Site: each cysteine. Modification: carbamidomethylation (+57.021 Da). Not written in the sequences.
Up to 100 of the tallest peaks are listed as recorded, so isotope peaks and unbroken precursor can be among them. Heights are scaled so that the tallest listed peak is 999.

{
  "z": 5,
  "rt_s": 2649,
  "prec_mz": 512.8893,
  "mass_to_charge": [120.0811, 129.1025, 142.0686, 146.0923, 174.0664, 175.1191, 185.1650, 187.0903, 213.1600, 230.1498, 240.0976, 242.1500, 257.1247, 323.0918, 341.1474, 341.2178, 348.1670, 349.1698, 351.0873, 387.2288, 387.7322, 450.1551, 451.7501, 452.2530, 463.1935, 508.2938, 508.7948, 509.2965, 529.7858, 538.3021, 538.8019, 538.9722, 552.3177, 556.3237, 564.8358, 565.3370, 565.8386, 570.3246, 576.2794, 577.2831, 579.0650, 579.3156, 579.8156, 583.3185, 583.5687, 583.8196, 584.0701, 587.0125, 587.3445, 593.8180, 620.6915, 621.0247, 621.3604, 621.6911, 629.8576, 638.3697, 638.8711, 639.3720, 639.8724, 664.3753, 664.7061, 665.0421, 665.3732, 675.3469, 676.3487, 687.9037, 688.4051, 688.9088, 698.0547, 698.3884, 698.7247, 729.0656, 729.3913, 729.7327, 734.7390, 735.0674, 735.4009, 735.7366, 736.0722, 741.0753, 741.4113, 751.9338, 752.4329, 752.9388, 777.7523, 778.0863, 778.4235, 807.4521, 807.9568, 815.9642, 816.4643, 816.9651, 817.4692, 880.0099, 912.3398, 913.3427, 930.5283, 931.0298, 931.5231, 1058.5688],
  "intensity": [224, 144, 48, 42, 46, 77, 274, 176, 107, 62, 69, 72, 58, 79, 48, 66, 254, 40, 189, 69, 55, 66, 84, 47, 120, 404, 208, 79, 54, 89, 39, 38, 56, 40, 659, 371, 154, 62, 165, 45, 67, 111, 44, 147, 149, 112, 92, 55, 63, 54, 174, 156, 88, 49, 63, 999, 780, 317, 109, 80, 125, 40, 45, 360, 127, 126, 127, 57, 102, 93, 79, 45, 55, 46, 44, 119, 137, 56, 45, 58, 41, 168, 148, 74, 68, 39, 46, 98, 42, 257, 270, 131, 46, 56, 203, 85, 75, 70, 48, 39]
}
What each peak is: 120.0811 is Imm-F, 175.1191 is y1+, 185.1650 is a2+, 213.1600 is b2+, 230.1498 is internal TK, 242.1500 is internal LQ, 257.1247 is internal QQ, 341.2178 is b3+, 387.2288 is y5++, 387.7322 is y5++ M+1, 451.7501 is y6++, 452.2530 is y6++ M+1, 508.2938 is y7++, 508.7948 is y7++ M+1, 509.2965 is y7++ M+2, 529.7858 is b9++, 552.3177 is b5-H2O+, 556.3237 is y8-NH3++, 564.8358 is y8++, 565.3370 is y8++ M+1, 565.8386 is y8++ M+2, 570.3246 is b5+, 587.0125 is y13+++, 587.3445 is y13+++ M+1, 593.8180 is b10++, 620.6915 is y14+++, 621.0247 is y14+++ M+1, 621.3604 is y14+++ M+2, 621.6911 is y14+++ M+3, 629.8576 is y9-NH3++, 638.3697 is y9++, 638.8711 is y9++ M+1, 639.3720 is y9++ M+2, 639.8724 is y9++ M+3, 664.3753 is y15+++, 664.7061 is y15+++ M+1, 665.0421 is y15+++ M+2, 665.3732 is y15+++ M+3, 687.9037 is y10++, 688.4051 is y10++ M+1, 688.9088 is y10++ M+2, 698.0547 is y16+++, 698.3884 is y16+++ M+1, 698.7247 is y16+++ M+2, 751.9338 is y11++, 752.4329 is y11++ M+1, 752.9388 is y11++ M+2, 807.4521 is y12-NH3++, 807.9568 is y12-NH3++ M+1, 815.9642 is y12++, 816.4643 is y12++ M+1, 816.9651 is y12++ M+2, 817.4692 is y12++ M+3, 880.0099 is y13++, 930.5283 is y14++, 931.0298 is y14++ M+1, 1058.5688 is b9+
Top hit: VLQQTMTKQQVFLLERWKQR - near certain
Modifications: none
Calculated monoisotopic mass: 2559.4108 Da
Share of listed intensity explained: 68%
Protein: Mitochondrial genome maintenance exonuclease 1 (MGME1, Q9BQP7)
Location: 136-155
Protein's organism: Homo sapiens

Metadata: In terms of species, the sample is from Homo sapiens. Peptides were generated by digestion with trypsin. Frag. method: HCD.